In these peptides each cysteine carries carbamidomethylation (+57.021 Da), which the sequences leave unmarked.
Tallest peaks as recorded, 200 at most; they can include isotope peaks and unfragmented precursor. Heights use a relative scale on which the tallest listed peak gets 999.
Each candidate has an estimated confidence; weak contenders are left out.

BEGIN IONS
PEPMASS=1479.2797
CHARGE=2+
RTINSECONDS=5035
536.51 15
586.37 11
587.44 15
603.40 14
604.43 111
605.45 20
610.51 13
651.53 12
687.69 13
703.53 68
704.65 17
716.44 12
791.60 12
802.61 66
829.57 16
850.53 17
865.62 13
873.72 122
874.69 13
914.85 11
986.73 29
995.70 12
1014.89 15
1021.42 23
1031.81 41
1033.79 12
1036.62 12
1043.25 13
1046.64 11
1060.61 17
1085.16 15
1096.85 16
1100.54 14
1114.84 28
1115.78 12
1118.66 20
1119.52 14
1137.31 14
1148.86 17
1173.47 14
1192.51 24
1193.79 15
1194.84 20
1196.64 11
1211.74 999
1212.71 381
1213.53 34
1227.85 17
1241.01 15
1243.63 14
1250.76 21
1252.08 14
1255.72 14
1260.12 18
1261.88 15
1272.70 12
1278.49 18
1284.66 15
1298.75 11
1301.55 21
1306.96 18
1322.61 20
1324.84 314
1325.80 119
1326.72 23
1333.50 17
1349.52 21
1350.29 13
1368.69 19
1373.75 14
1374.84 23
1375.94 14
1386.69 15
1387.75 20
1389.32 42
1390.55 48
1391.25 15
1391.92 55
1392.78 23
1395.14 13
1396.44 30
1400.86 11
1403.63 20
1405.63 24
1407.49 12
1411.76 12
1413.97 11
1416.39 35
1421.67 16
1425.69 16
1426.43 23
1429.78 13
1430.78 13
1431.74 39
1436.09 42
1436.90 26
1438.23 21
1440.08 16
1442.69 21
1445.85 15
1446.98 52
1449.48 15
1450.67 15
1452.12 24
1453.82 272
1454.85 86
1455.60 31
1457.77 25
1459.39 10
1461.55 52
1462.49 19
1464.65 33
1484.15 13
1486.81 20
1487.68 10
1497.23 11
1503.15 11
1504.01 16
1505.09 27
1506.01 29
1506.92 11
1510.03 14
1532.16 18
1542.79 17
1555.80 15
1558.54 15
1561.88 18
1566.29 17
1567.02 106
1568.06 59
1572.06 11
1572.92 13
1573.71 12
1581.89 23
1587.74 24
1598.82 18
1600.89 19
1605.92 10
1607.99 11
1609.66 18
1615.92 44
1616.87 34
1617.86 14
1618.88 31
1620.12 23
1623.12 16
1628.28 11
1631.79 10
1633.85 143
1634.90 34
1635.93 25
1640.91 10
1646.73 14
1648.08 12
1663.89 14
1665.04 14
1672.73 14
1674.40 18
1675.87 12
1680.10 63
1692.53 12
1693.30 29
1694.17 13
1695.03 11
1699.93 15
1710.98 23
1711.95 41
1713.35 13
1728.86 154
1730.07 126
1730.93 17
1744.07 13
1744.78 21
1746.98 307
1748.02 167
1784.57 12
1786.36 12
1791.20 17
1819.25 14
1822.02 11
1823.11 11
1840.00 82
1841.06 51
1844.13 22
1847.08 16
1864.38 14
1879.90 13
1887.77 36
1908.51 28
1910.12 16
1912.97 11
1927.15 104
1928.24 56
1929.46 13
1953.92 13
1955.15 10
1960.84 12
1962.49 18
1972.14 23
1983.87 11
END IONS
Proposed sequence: LQDAFSALGQSCLLELPQIAVVGGQSAGK (0.99)
Mods: only the fixed ones
Elemental formula: C129H213N35O42S
Explained intensity: 59%
Cleavages seen: 13 of 28
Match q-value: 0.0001
From protein: Dynamin-3 (Dnm3, Q8BZ98)
Location: 16-44
Organism: Mus musculus
Identified fragments: 604.43 (y7), 703.53 (y8), 802.61 (y9), 873.72 (y10), 986.73 (y11), 1114.84 (y12), 1211.74 (y13), 1324.84 (y14), 1453.82 (y15), 1567.02 (y16), 1680.10 (y17), 1840.00 (y18), 1927.15 (y19), 1118.66 (b11), 1391.92 (b13), 1633.85 (b15), 1746.98 (b16), 1844.13 (b17), 1972.14 (b18), 1374.84 (b13-NH3), 1486.81 (b14-H2O), 1615.92 (b15-H2O), 1728.86 (b16-H2O), 1250.76 (a12), 605.45 (y7 13C), 704.65 (y8 13C), 874.69 (y10 13C), 1115.78 (y12 13C), 1119.52 (b11 13C), 1212.71 (y13 13C), 1325.80 (y14 13C), 1375.94 (b13-NH3 13C), 1392.78 (b13 13C), 1454.85 (y15 13C), 1487.68 (b14-H2O 13C), 1568.06 (y16 13C), 1634.90 (b15 13C), 1748.02 (b16 13C), 1841.06 (y18 13C), 1928.24 (y19 13C)

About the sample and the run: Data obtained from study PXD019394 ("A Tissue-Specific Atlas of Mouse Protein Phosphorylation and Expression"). This sample is of Mus musculus origin. Sample conditions: run type: fraction series; material: brain; extract: whole proteome, in-gel tryptic digest; fraction: 5. The protease used was trypsin. The peptide ions were fragmented by CID; the mass spectrometer was LTQ Orbitrap. Fragment m/z values are accurate only to about 0.5.